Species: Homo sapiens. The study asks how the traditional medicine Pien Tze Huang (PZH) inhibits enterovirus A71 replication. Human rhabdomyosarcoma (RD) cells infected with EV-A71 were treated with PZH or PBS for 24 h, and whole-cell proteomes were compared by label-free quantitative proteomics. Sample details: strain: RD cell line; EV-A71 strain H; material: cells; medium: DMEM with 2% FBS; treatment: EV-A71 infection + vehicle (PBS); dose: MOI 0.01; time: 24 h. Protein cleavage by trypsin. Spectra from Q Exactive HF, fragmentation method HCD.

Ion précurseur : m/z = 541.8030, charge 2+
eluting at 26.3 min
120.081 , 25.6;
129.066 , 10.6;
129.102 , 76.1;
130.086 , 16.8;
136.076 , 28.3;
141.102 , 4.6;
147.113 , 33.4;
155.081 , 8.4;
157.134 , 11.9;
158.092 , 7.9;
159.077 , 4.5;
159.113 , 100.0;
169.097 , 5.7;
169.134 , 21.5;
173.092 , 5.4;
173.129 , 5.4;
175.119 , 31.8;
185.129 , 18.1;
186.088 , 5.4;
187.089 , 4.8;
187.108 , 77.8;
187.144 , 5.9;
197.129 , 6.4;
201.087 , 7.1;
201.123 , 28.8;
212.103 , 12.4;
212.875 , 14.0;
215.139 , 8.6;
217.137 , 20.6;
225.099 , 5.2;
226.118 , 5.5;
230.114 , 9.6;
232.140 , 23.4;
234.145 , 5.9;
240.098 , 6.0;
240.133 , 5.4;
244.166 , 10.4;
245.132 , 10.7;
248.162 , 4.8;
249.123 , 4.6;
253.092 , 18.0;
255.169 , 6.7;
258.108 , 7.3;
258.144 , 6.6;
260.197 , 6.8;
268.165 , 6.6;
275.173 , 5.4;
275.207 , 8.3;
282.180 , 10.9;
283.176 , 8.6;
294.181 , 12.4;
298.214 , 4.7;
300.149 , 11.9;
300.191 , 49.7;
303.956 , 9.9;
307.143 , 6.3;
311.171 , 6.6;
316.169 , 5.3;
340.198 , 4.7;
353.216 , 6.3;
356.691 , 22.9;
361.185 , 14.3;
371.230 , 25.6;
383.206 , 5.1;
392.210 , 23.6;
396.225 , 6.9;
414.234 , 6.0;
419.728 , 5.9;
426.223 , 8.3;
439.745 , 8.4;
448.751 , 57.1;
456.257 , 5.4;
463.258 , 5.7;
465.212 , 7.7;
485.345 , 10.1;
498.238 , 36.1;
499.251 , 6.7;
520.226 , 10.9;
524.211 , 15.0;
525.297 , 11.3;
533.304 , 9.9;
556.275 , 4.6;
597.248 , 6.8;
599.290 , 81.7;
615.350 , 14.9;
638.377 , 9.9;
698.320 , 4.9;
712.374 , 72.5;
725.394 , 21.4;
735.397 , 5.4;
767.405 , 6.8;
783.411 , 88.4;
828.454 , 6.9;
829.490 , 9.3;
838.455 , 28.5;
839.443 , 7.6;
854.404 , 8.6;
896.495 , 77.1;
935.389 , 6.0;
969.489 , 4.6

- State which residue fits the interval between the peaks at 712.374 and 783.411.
  Subtraction gives 71.037, which matches the residue mass of alanine (A) (71.037).

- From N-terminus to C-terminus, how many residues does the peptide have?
  The peptide is 10 residues long.

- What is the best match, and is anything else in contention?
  {"SVLALTHEGR": 0.99}

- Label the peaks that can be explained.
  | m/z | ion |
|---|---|
| 175.12 | y1 |
| 232.14 | y2 |
| 361.19 | y3 |
| 498.24 | y4 |
| 599.29 | y5 |
| 300.15 | y5(2+) |
| 712.37 | y6 |
| 356.69 | y6(2+) |
| 783.41 | y7 |
| 392.21 | y7(2+) |
| 896.50 | y8 |
| 448.75 | y8(2+) |
| 187.11 | b2 |
| 300.19 | b3 |
| 371.23 | b4 |
| 158.09 | y1-NH3 |
| 383.21 | y7-H2O(2+) |
| 439.75 | y8-H2O(2+) |
| 169.10 | b2-H2O |
| 282.18 | b3-H2O |
| 353.22 | b4-H2O |
| 159.11 | a2 |
| 157.13 | internal LA-CO |
| 185.13 | internal LA |
| 187.14 | internal LT-CO |
| 197.13 | internal LT-H2O |
| 215.14 | internal LT |
| 298.21 | internal LAL |

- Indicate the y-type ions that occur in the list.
  y1, y2, y3, y4, y5, y6, y7 and y8.

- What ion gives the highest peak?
  m/z 159.113 is identified as a2, representing the first 2 residues (SV), charge 1+, minus CO.